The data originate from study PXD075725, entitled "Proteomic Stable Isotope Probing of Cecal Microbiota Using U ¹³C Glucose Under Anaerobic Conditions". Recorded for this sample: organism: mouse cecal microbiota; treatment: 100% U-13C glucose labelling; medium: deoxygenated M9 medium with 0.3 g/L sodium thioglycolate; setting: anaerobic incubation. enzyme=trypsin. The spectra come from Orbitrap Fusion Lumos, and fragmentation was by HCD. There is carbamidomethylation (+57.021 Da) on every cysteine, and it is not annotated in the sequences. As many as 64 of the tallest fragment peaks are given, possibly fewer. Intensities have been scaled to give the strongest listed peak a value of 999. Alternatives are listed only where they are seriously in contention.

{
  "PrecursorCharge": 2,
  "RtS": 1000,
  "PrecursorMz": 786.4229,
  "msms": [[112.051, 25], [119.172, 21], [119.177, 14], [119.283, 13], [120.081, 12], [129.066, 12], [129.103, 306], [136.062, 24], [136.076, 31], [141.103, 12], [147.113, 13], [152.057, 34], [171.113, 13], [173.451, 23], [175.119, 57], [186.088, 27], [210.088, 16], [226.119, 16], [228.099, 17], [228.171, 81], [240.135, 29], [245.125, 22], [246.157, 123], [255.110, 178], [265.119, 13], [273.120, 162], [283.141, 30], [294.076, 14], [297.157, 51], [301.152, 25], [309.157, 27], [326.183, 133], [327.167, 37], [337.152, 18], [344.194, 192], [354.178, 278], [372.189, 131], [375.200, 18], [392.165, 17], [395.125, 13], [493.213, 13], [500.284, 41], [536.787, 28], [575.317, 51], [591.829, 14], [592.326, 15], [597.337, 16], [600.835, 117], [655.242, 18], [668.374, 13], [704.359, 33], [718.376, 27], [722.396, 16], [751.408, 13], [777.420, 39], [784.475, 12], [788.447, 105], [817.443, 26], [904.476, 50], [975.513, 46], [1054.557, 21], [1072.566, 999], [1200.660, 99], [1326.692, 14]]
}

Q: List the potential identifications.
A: AGGSVKPASIETVEAR - 0.99

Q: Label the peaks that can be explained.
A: 1072.566 (y10), 354.178 (b5-18), 344.194 (a5), 255.110 (b4-18), 273.120 (b4), 372.189 (b5), 246.157 (y2), 600.835 (y11^2+), 1200.660 (y11), 228.171 (int. VK), 175.119 (y1), 575.317 (y5), 904.476 (y8), 975.513 (y9), 500.284 (b6), 777.420 (precursor-18^2+), 704.359 (y6), 536.787 (y10^2+), 186.088 (b3), 817.443 (y7), 301.152 (int. GGSV), 245.125 (a4), 1054.557 (y10-18), 375.200 (y3), 597.337 (b7), 722.396 (y14^2+), 592.326 (y11-17^2+), 1326.692 (b14), 591.829 (y11-18^2+), 668.374 (b8), 129.066 (b2)

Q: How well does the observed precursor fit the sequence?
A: The mass error is -0.2 ppm, as the calculated m/z is 786.4230.

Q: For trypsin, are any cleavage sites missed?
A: No.

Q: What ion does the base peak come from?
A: Ion y10 is the peak at m/z 1072.566: the last 10 residues (PASIETVEAR), charge 1+.

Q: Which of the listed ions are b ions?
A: b2, b3, b4, b5, b6, b7, b8 and b14.